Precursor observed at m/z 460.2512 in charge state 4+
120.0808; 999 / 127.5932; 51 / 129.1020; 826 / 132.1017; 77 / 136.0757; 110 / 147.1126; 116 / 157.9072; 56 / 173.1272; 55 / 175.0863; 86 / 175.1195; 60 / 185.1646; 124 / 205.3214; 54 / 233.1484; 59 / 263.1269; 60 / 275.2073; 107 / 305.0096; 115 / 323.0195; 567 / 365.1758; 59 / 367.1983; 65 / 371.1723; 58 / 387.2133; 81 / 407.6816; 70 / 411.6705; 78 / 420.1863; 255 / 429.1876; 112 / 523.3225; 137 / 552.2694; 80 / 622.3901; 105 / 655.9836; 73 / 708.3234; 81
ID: KGSDHSTGSVFIVTFKK (fairly high)
Mods: none; Molecular formula: C83H132N22O25; Matched intensity: 57%; Protein: DNA/RNA-binding protein ALBA4 (ALBA4, A0A5K1K8Y8); Residues: 225-241; Protein's organism: Plasmodium falciparum; Neutral mass: 1836.976 Da; Order not shown by the fragments: K1-H5, S6-S9, V10-I12, T14-F15
Fragment assignments: 120.08 is immonium F | 129.10 is y1-H2O | 147.11 is y1 | 263.13 is b5^2 | 275.21 is y2 | 420.19 is b9-H2O^2 | 429.19 is b9^2 | 523.32 is y4 | 622.39 is y5

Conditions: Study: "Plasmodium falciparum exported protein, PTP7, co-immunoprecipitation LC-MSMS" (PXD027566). The sample was prepared from Plasmodium falciparum 3D7. The sample: material: infected red blood cells, mid-trophozoite stage; genotype: PTP7-GFP endogenous tag; treatment: GFP-Trap pull-down of PTP7-GFP; time: mid-trophozoite stage; medium: RPMI 1640 with human serum and AlbuMAX II, human red blood cells; extract: co-immunoprecipitation eluate (GFP-Trap). Protease for the digest: trypsin. The peptides were measured on Q Exactive HF.